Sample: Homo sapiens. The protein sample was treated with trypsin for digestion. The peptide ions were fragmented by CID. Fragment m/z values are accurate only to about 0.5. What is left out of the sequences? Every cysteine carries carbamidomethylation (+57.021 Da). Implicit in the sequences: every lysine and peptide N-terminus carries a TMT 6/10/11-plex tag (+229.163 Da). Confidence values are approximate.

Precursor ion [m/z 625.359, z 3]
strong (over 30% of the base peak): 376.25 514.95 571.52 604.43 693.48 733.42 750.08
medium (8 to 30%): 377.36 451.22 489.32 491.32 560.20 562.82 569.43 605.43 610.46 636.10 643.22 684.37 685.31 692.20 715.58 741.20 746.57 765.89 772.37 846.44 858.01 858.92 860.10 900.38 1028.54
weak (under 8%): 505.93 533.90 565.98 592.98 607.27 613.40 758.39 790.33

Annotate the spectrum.
376.25: y(1) +K, 489.32: y(2) +L, 604.43: y(3) +D, 733.42: y(4) +E, 846.44: y(5) +L, 685.31: b(4), 772.37: b(5) +S, 900.38: b(6) +Q, 451.22: b(6)(2+), 1028.54: b(7) +Q, 514.95: b(7)(2+), 571.52: b(8)(2+) +L, 636.10: b(9)(2+) +E, 693.48: b(10)(2+) +D, 750.08: b(11)(2+) +L, 505.93: b(7)-18(2+), 684.37: b(10)-18(2+), 377.36: y(1) 13C, 605.43: y(3) 13C

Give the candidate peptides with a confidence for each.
{"VDQLSQQLEDLK": "99%"}

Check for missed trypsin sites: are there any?
Count: 0.

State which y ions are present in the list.
y1, y2, y3, y4 and y5.

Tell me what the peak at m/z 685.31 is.
The peak at m/z 685.31 is b(4): the first 4 residues (VDQL), charge 1+.